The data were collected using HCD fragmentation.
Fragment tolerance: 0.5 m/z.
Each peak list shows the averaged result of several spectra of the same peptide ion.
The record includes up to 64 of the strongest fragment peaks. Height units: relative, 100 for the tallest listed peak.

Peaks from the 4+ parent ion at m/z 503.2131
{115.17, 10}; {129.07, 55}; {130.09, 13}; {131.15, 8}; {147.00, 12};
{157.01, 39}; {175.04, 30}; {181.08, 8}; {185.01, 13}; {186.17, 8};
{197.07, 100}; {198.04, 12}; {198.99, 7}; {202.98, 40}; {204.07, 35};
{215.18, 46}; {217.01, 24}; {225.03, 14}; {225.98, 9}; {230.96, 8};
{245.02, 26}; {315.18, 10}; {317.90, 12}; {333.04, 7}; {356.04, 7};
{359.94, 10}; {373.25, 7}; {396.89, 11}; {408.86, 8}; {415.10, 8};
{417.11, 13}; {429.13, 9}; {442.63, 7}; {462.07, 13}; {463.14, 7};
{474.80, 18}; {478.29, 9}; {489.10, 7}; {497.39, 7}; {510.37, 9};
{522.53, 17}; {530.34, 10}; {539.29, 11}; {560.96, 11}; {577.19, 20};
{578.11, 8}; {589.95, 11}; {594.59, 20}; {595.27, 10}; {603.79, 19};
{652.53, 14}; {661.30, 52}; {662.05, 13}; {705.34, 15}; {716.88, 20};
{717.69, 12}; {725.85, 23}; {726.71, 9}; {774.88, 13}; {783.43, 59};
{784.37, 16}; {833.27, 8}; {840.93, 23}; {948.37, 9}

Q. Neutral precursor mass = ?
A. First m/z − 1.00728, then × 4: 2008.823 Da.

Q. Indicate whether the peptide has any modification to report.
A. No, none to report.

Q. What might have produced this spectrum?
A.
  EISDDEDEEDKKDEEGK - 0.99

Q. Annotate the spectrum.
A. 783.43 [y_13^2], 129.07 [y_1-H2O], 661.30 [y_11^2], 215.18 [a_2], 725.85 [y_12^2], 840.93 [y_14^2], 577.19 [y_5], 603.79 [y_10^2], 474.80 [y_8^2], 705.34 [y_6], 225.03 [b_2-H2O], 462.07 [y_4], 417.11 [a_4 or y_7^2], 147.00 [y_1], 539.29 [y_9^2], 315.18 [y_3-H2O], 359.94 [y_9^3], 948.37 [y_8], 833.27 [y_7], 578.11 [y_5 iso1], 333.04 [y_3]

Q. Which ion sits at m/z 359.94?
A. The signal at m/z 359.94 is annotated y_9^3: the last 9 residues (EDKKDEEGK), charge 3+.

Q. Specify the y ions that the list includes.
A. y1, y3, y4, y5, y6, y7, y8, y9, y10, y11, y12, y13 and y14.